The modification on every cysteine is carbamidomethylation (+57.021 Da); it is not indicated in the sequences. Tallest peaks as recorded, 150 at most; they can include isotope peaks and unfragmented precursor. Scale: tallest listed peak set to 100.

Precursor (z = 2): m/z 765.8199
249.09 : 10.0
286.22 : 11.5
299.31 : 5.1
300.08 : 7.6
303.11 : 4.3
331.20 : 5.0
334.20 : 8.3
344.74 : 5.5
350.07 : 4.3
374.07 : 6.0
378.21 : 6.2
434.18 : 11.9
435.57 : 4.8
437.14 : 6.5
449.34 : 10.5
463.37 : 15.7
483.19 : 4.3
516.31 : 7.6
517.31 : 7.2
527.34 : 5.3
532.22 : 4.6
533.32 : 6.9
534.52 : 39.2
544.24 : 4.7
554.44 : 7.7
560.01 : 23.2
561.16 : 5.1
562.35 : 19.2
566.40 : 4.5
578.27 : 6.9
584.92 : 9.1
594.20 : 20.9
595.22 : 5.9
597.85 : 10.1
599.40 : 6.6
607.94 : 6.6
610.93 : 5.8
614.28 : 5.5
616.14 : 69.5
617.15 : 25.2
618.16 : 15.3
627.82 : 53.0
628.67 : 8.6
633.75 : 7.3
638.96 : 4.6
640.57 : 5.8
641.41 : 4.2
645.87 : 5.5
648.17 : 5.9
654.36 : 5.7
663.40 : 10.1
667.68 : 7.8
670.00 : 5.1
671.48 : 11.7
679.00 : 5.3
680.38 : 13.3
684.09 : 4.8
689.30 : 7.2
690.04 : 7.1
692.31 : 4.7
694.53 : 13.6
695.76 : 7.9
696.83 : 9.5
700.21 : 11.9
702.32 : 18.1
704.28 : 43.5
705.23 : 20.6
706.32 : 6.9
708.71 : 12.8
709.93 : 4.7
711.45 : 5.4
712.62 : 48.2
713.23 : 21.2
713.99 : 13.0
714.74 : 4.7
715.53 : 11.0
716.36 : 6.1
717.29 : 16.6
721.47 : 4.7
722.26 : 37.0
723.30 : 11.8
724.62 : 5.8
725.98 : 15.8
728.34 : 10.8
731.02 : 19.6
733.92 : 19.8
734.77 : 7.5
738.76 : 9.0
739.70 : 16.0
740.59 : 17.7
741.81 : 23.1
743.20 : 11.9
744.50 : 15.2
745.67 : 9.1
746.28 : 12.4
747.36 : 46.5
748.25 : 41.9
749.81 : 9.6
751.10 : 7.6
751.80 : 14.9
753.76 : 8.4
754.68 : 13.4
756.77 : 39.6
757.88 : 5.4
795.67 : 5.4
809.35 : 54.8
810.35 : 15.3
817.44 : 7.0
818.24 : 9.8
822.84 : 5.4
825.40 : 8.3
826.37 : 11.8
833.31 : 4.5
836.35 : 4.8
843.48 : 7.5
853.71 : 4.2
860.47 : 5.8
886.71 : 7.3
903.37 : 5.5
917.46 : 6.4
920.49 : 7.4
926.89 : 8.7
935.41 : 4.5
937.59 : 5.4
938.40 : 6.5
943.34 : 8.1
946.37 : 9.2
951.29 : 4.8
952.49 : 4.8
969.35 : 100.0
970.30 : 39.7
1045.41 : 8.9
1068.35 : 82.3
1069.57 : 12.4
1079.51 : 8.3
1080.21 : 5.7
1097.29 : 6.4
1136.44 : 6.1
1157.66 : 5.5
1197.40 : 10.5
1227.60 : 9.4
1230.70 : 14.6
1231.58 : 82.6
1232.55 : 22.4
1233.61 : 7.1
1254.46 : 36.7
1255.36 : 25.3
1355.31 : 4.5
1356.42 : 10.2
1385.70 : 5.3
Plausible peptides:
1) LYGEVCSQCGSDR, confident
Mods: only the fixed ones; Share of listed intensity explained: 33%; Backbone bonds with an ion: 9 of 12; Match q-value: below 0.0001
Marked peaks: 434.18 is y4; 594.20 is y5; 722.26 is y6; 809.35 is y7; 969.35 is y8; 1068.35 is y9; 534.52 is y9++; 1197.40 is y10; 1254.46 is y11; 627.82 is y11++; 334.20 is b3; 562.35 is b5; 1356.42 is b12; 951.29 is y8-H2O; 544.24 is b5-H2O; 704.28 is b6-H2O; 1136.44 is b10-H2O; 249.09 is a2; 756.77 is parent-H2O++; 595.22 is y5 isotope; 723.30 is y6 isotope; 810.35 is y7 isotope; 970.30 is y8 isotope; 1255.36 is y11 isotope

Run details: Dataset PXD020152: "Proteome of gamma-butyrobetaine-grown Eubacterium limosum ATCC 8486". Sample origin: Eubacterium limosum. Experimental condition: strain: ATCC 8486; genome: CP019962.1; material: cells; treatment: gamma-butyrobetaine as growth substrate; dose: 50 mM; medium: defined anaerobic low salt medium. Peptides were generated by digestion with trypsin. Measurements were performed with Orbitrap Fusion as the instrument. Fragments were measured at unit resolution, so match them within 0.5 m/z.